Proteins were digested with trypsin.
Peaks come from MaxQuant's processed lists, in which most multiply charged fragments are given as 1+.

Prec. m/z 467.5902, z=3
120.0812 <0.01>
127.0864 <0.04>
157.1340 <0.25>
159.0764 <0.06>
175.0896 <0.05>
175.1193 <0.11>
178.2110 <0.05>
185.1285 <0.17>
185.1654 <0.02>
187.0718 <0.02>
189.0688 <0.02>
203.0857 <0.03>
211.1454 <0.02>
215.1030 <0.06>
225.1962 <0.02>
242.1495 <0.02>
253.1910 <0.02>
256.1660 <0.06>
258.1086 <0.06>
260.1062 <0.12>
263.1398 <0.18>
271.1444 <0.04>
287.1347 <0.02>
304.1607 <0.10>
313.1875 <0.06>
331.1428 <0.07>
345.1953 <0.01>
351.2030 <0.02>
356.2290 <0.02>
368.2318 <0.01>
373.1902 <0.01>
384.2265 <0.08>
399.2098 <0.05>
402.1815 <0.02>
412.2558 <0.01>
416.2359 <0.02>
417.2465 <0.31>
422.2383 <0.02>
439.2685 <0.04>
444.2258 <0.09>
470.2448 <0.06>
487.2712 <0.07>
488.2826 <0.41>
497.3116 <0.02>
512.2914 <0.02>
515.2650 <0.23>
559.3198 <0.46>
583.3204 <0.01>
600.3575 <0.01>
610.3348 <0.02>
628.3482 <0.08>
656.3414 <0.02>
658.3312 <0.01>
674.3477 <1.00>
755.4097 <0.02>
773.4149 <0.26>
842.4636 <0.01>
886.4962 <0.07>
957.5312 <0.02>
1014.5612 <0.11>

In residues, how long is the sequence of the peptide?
14 residues in total.

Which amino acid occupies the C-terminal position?
The residue is arginine (R).

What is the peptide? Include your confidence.
ALAMGALVDAALER, probability 0.99

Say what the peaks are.
m/z 157.1340: a2
m/z 159.0764: internal DA-CO
m/z 175.0896: internal AM-CO
m/z 175.1193: y1
m/z 185.1285: b2
m/z 187.0718: internal DA
m/z 189.0688: internal MG
m/z 203.0857: internal AM
m/z 215.1030: internal VD
m/z 242.1495: internal GAL
m/z 256.1660: b3
m/z 258.1086: internal DAA
m/z 260.1062: internal AMG
m/z 287.1347: y2-NH3
m/z 304.1607: y2
m/z 331.1428: internal AMGA
m/z 373.1902: internal LAMG
m/z 416.2359: a5
m/z 417.2465: y3
m/z 444.2258: b5
m/z 487.2712: a6
m/z 488.2826: y4
m/z 515.2650: b6
m/z 559.3198: y5
m/z 600.3575: a7
m/z 610.3348: b7-H2O
m/z 628.3482: b7
m/z 656.3414: y6-H2O
m/z 674.3477: y6
m/z 755.4097: y7-H2O
m/z 773.4149: y7
m/z 886.4962: y8
m/z 957.5312: y9
m/z 1014.5612: y10

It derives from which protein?
Signal transducing adapter molecule 1 (LOC113493098, A0A7E5VEJ8, Trichoplusia ni), residues 326 to 339.

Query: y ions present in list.
y1, y2, y3, y4, y5, y6, y7, y8, y9 and y10.

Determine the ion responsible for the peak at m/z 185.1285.
The peak at m/z 185.1285 is the ion b2, which here means the first 2 residues (AL), charge 1+.

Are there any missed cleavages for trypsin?
None were missed.